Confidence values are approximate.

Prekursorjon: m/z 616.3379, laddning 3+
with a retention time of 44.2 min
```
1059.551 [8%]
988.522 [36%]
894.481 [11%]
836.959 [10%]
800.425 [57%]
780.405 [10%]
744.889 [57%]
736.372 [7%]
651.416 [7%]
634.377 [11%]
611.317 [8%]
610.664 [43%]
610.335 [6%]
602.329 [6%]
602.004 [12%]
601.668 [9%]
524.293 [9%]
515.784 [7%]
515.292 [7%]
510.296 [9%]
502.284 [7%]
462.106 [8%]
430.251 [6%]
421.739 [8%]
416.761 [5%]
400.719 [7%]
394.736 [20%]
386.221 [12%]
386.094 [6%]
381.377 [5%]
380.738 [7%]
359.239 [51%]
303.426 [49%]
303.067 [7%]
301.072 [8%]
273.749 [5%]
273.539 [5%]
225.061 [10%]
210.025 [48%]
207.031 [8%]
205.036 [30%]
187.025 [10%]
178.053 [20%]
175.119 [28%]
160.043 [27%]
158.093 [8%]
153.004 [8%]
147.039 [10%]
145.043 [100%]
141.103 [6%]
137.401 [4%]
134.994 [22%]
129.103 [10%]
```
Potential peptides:
1. RRPQLHASTPAASDALR, probability 90%
Modified residues: none; Error: -0.2 ppm; Share of listed intensity explained: 46%; Bonds covered: 7 of 16; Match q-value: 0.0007; Source protein: Nuclear pore complex protein Nup153 (Dvir\GJ14813, B4MEH1); Position in protein: 201-217; Species: Drosophila virilis; Measured neutral mass: 1845.992 Da; Order taken from the database: R1-L5, S8-T9, P10-D14
Peaks accounted for:
* 158.093 = y_1-NH3
* 175.119 = y_1
* 359.239 = y_3
* 386.221 = b_6-NH3 2+
* 394.736 = b_6 2+
* 400.719 = y_8 2+
* 421.739 = b_7-NH3 2+
* 430.251 = b_7 2+
* 515.292 = b_9-H2O 2+
* 515.784 = b_9-NH3 2+
* 524.293 = b_9 2+
* 610.335 = prec-H2O 3+
* 610.664 = prec-NH3 3+
* 634.377 = b_5-NH3
* 651.416 = b_5
* 736.372 = b_14-NH3 2+
* 744.889 = b_14 2+
* 780.405 = b_15 2+
* 800.425 = y_8
* 836.959 = b_16 2+
* 988.522 = y_10
* 1059.551 = y_11

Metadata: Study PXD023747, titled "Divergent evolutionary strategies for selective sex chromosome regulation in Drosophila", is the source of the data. This sample is of Drosophila virilis origin. The sample: treatment: FLAG pull-down of MSL2vir-FLAG; extract: anti-FLAG affinity purification, on-bead tryptic digest. The proteins had been digested by trypsin. Instrument: Q Exactive HF, HCD.